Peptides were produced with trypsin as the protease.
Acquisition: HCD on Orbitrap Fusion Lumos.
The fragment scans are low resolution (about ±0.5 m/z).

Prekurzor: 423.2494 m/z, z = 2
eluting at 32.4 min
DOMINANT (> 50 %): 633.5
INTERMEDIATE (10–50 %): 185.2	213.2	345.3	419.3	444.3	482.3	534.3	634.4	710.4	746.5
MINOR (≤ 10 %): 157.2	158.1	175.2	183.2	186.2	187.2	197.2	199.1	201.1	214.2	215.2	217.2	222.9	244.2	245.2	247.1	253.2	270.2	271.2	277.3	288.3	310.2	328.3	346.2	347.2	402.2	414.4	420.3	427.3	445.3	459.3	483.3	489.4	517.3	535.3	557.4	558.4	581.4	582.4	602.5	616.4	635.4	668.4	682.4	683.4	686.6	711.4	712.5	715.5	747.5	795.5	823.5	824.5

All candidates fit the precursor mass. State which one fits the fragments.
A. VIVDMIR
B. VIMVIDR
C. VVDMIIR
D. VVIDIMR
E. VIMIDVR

Result: A, VIVDMIR. For the b and y ions, the match counts are 9 for A, 4 for B, 6 for C, 6 for D and 4 for E.

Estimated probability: 99%
Fragment ions: 175.2 y1 | 185.2 a2 | 213.2 b2 | 271.2 y2-NH3 | 288.3 y2 | 402.2 y3-NH3 | 419.3 y3 | 420.3 y3 isotope | 517.3 y4-NH3 | 534.3 y4 | 535.3 y4 isotope | 616.4 y5-NH3 | 633.5 y5 | 634.4 y5 isotope | 746.5 y6 | 747.5 y6 isotope